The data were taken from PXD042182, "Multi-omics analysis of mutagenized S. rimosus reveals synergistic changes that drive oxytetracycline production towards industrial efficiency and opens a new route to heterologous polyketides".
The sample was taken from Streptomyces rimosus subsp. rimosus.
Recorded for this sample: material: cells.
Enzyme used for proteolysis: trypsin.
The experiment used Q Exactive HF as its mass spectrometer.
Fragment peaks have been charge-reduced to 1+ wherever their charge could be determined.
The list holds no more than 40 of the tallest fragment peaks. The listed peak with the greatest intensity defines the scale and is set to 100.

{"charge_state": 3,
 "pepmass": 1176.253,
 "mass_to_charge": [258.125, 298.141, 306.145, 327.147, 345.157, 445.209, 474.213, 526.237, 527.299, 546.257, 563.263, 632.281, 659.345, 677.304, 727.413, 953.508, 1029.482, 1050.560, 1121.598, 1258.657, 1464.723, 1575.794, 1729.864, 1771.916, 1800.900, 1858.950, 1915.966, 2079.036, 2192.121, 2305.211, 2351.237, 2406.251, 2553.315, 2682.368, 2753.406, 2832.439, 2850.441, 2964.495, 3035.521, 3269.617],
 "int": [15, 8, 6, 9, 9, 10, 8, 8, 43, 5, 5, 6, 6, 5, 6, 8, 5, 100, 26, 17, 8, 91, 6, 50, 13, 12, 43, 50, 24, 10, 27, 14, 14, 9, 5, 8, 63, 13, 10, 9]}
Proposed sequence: AWSFANPAEFTLIYGSPVPGYHAPPETVPPASR
P(correct): 0.99
PTMs: none | Molecular formula: C166H236N40O46 | Species: Streptomyces rimosus | Order not shown by the fragments: A1-W2, P17-V18, P19-Y21, P25-E26, T27-V28, P29-R33
Explained peaks:
ion	m/z
y(5)	527.299
y(7)	727.413
y(9)	953.508
y(10)	1050.560
y(11)	1121.598
y(12)	1258.657
y(15)	1575.794
y(17)	1771.916
y(18)	1858.950
y(19)	1915.966
y(20)	2079.036
y(21)	2192.121
y(22)	2305.211
y(23)	2406.251
y(24)	2553.315
y(25)	2682.368
y(26)	2753.406
y(27)	2850.441
y(28)	2964.495
y(29)	3035.521
y(31)	3269.617
b(2)	258.125
b(3)	345.157
b(5)	563.263
b(6)	677.304
y(27)-H2O	2832.439
b(3)-H2O	327.147
b(4)-H2O	474.213
internal-PAE	298.141
internal-SFA	306.145
internal-PAEF	445.209
internal-PAEFT	546.257
internal-PAEFTL	659.345